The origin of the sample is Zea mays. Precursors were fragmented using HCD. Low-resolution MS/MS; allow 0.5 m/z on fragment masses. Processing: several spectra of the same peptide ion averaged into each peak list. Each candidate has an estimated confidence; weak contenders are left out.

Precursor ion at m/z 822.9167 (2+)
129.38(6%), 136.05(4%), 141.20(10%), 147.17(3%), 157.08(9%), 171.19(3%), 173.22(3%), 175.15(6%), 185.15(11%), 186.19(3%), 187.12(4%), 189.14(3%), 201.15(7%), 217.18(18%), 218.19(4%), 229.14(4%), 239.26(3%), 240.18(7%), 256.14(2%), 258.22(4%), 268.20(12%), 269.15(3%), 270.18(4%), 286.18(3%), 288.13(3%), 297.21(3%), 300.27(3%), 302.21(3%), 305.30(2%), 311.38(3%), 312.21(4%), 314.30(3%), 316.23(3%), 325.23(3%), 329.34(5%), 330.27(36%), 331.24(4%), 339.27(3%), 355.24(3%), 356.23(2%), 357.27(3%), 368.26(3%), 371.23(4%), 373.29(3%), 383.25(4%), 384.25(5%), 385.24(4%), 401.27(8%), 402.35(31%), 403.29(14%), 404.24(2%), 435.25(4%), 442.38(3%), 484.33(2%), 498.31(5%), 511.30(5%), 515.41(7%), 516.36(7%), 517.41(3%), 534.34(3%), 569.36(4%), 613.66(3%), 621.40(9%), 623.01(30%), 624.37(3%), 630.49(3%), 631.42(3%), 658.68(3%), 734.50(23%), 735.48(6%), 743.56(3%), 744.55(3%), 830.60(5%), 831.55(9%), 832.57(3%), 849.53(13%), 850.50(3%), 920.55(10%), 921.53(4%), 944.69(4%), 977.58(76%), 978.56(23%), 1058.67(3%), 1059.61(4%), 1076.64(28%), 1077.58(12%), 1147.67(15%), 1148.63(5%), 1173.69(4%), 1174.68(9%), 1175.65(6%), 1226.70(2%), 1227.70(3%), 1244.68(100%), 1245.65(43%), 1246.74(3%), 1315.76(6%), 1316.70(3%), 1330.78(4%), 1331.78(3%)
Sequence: TDLAPAVGADLSVMER
Match probability: 0.99
Modified residues: none
Elemental formula: C69H117N19O25S
Explained intensity: 64%
Fragment ions:
175.15 y1
189.14 a2
217.18 b2
302.21 a3
312.21 b3-H2O
330.27 b3
373.29 a4
383.25 b4-H2O
401.27 b4
435.25 y3
498.31 b5
534.34 y4
569.36 b6
621.40 y5
623.01 y12++
734.50 y6
735.48 y6 13C
831.55 y7-H2O
849.53 y7
850.50 y7 13C
920.55 y8
921.53 y8 13C
977.58 y9
978.56 y9 13C
1058.67 y10-H2O
1059.61 y10-NH3
1076.64 y10
1077.58 y10 13C
1147.67 y11
1148.63 y11 13C
1226.70 y12-H2O
1227.70 y12-NH3
1244.68 y12
1245.65 y12 13C
1315.76 y13
1316.70 y13 13C